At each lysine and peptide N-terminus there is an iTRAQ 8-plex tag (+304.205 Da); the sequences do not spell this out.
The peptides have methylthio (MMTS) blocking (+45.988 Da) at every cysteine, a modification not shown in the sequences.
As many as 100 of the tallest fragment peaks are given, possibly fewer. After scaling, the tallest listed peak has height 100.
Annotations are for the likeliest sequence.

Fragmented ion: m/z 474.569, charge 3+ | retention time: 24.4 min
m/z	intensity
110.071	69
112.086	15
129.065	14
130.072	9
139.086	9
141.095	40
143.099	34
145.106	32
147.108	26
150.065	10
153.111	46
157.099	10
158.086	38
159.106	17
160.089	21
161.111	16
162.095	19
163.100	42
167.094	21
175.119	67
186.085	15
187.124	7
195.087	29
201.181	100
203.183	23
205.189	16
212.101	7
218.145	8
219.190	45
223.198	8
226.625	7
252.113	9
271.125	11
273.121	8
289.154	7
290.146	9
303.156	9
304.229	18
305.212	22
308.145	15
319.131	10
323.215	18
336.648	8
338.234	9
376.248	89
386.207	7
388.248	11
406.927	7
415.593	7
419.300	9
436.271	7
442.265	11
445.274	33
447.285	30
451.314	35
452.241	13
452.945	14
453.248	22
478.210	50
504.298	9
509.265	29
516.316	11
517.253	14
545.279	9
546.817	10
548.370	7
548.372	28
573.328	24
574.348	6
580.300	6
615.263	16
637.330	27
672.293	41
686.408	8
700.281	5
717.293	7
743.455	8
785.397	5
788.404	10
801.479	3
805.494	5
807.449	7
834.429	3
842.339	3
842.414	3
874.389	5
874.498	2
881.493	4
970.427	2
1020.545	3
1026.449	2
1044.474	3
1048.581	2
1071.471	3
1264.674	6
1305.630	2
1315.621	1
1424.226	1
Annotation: immonium H at 110.071 | y1 at 175.119 | y4 at 478.210 | y6 at 672.293 | b2-CH4SO at 445.274 | b2 at 509.265 | b4 at 637.330 | b4-CH4SO at 573.328 | whole tag at 305.212 | y5 at 615.263 | immonium R-NH3 at 112.086 | b1 at 452.241 | y2 at 290.146 | y2-NH3 at 273.121 | y6(2+) at 336.648 | b6 at 807.449 | b3 at 580.300
Assignment: M[+15.9949]GAGLGHGMDR
How sure: 0.99
Molecular formula: C50[13C]7H96N19[15N]O18S2; Calculated mass: 1420.6858 Da; Explained intensity: 27%; Cleavages seen: 9 of 10; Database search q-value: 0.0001; From protein: Heterogeneous nuclear ribonucleoprotein M (HNRNPM, P52272); Residues: 419-429; Protein's organism: Homo sapiens; Precursor neutral mass: 1420.685 Da; Residues whose order the peaks leave open: G8-M9

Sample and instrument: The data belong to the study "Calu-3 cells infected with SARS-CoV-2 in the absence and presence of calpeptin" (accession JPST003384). Sample: Homo sapiens. Experimental condition: strain: Calu-3; material: cells. The sample was digested using trypsin. Run on TripleTOF 5600.